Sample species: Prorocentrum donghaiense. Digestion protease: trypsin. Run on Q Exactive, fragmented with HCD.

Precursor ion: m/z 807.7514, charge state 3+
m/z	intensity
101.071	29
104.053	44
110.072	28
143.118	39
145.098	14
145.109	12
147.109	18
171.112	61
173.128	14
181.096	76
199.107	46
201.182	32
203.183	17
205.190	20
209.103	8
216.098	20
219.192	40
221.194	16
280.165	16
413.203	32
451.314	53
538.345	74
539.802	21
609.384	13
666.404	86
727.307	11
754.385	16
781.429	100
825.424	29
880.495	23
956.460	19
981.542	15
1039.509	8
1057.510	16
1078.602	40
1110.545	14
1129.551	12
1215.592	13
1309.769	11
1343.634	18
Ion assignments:
451.31 → y1
538.35 → y2
609.38 → y3
666.40 → y4
781.43 → y5
880.50 → y6
981.54 → y7
1078.60 → y8
539.80 → y8++
171.11 → b2
754.39 → b7
825.42 → b8
956.46 → b9
1057.51 → b10
1215.59 → b12
1343.63 → b13
1039.51 → b10-H2O
1110.55 → b11-H2O
143.12 → a2
181.10 → int(PT-H2O)
199.11 → int(PT)
209.10 → int(HA)
216.10 → int(SQ)
413.20 → int(PTVD)
101.07 → immonium Q
104.05 → immonium M
110.07 → immonium H
Putative peptide: GLMTTIHAMTASQPTVDGASK[iTRAQ8plex] (very strong)
PTMs: an iTRAQ 8-plex tag on K21
Calculated monoisotopic mass: 2420.2346 Da
Bond coverage: 14 of 20
Precursor neutral mass: 2420.232 Da
Residues whose order the peaks leave open: G1-L2, M3-H7, A11-S12